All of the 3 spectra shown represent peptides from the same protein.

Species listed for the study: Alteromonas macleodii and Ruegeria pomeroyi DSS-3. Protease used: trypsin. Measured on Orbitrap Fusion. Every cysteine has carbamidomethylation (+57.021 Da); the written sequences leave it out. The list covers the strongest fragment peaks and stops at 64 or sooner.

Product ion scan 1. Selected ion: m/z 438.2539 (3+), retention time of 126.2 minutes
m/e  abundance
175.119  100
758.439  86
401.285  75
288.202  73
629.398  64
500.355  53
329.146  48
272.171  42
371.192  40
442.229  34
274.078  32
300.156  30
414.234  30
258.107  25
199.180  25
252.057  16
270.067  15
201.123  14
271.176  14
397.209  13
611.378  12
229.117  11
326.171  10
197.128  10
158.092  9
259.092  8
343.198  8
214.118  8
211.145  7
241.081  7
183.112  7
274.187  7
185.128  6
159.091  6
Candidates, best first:
1. AAADLIEEVILR (0.99)
Explained peaks: 175.119 is y1, 288.202 is y2, 401.285 is y3, 500.355 is y4, 629.398 is y5, 758.439 is y6, 214.118 is b3, 329.146 is b4, 442.229 is b5, 158.092 is y1-17, 271.176 is y2-17, 414.234 is a5, 201.123 is int. DL-28, 229.117 is int. DL, 241.081 is int. EE-18, 258.107 is int. AAD, 259.092 is int. EE, 300.156 is int. ADL, 371.192 is int. AADL

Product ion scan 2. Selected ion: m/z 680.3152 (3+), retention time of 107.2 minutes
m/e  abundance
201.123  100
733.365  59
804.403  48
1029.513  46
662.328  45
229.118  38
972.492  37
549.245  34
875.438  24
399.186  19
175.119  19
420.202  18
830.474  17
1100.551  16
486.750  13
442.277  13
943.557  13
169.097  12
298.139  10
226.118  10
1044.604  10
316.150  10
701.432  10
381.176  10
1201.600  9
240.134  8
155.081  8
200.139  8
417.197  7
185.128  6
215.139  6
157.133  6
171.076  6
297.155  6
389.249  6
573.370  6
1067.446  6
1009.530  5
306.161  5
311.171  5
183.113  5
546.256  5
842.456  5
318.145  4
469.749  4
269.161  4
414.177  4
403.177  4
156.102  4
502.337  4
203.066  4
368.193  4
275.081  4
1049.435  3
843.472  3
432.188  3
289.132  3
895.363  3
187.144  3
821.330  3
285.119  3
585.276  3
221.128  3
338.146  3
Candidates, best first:
1. DISTFGGCTAGPAAALENMR (0.99)
Explained peaks: 175.119 is y1, 306.161 is y2, 420.202 is y3, 549.245 is y4, 662.328 is y5, 733.365 is y6, 804.403 is y7, 875.438 is y8, 972.492 is y9, 486.750 is y9^2, 1029.513 is y10, 1100.551 is y11, 1201.600 is y12, 229.118 is b2, 316.150 is b3, 417.197 is b4, 1067.446 is b11, 289.132 is y2-17, 403.177 is y3-17, 298.139 is b3-18, 399.186 is b4-18, 546.256 is b5-18, 1049.435 is b11-18, 201.123 is a2, 155.081 is int. GP, 157.133 is int. AL-28, 169.097 is int. PA, 185.128 is int. AL, 226.118 is int. AGP, 240.134 is int. PAA, 275.081 is int. GGC, 297.155 is int. AGPA, 311.171 is int. PAAA

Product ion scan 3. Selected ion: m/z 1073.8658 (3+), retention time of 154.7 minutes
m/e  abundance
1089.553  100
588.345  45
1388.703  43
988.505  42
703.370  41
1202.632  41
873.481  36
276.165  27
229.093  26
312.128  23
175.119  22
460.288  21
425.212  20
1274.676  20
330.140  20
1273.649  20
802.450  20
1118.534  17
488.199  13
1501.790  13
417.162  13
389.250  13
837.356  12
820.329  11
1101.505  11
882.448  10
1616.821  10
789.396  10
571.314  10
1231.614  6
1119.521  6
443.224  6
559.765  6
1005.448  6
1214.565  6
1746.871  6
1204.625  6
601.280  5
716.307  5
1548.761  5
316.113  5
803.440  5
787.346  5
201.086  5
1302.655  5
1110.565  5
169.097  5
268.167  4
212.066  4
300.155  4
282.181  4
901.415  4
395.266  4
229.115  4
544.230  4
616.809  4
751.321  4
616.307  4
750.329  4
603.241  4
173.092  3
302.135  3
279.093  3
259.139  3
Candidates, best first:
1. NNTLCFSPALIATAEDIDAITDAVDQALTR (0.99)
Explained peaks: 175.119 is y1, 276.165 is y2, 389.250 is y3, 460.288 is y4, 588.345 is y5, 703.370 is y6, 802.450 is y7, 873.481 is y8, 988.505 is y9, 1089.553 is y10, 1202.632 is y11, 1388.703 is y13, 1501.790 is y14, 1616.821 is y15, 229.093 is b2, 330.140 is b3, 443.224 is b4, 750.329 is b6, 837.356 is b7, 1005.448 is b9, 1118.534 is b10, 1231.614 is b11, 1302.655 is b12, 259.139 is y2-17, 571.314 is y5-17, 212.066 is b2-17, 312.128 is b3-18, 425.212 is b4-18, 820.329 is b7-17, 1101.505 is b10-17, 169.097 is int. PA, 173.092 is int. AT, 201.086 is int. AE, 282.181 is int. PAL, 300.155 is int. IDA, 302.135 is int. TAE, 316.113 is int. AED, 395.266 is int. PALI, 417.162 is int. TAED

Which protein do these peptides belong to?
Taurine--pyruvate aminotransferase (tpa, Q5LVM7, Ruegeria pomeroyi).

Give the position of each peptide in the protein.
AAADLIEEVILR (208-219), DISTFGGCTAGPAAALENMR (328-347), NNTLCFSPALIATAEDIDAITDAVDQALTR (433-462).

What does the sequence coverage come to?
Residue count: 62 covered of 465 total (13%).